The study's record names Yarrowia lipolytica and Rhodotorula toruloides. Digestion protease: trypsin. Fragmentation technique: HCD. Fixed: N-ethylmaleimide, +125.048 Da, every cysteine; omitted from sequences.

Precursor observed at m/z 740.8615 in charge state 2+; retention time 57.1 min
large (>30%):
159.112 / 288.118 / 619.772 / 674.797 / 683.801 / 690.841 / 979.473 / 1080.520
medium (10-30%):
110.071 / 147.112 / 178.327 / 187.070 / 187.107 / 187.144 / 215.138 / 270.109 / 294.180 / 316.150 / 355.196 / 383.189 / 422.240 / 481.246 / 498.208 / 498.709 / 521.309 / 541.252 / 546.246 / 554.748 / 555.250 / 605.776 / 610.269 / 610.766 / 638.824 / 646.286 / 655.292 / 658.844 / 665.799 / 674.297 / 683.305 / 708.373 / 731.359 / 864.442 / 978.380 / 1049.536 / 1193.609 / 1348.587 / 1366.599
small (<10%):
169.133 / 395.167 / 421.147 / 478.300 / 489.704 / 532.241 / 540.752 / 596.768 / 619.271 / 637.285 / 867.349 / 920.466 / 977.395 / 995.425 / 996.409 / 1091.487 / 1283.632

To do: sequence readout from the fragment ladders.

Precursor m/z = 740.8615, charge = 2+, neutral mass = 1479.708 Da.

Reading the y ions from the C-terminus, with water plus a proton (19.018) as the start:
y1 147.112: +128.094 = K
y2 294.180: +147.068 = F
y3 422.240: +128.060 = Q
y4 521.309: +99.069 = V
y? 864.442: +343.133 = a gap, not read here
y? 979.473: +115.031 = D
y? 1080.520: +101.047 = T
y? 1193.609: +113.089 = L/I
From: last y ion; to: whole peptide (MH+); difference: 287.11 = a gap, not read here

In the b series, reading runs from the N-terminus and begins at a proton (1.007):
b? 187.070: +186.063 = a gap consistent with W, or A + D, or E + G
b? 288.118: +101.048 = T

So far the sequence reads [186.063]TLTD[343.133]VQFK, with masses in place of the unread parts. Each L may be isoleucine.

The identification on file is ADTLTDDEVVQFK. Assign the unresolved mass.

AD accounts for the 186.063 gap (calc. 186.064).
DEV accounts for the 343.133 gap (calc. 343.138).
The whole peptide comes to 1479.709 Da, against 1479.708 measured.

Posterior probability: 0.99
Marked peaks:
- y1+, 147.112
- b2+, 187.070
- b3-H2O+, 270.109
- b3+, 288.118
- y2+, 294.180
- b4-H2O+, 383.189
- y3+, 422.240
- y4+, 521.309
- y9-NH3++, 532.241
- y11-H2O++, 638.824
- y7+, 864.442
- y8+, 979.473
- y9+, 1080.520
- y10+, 1193.609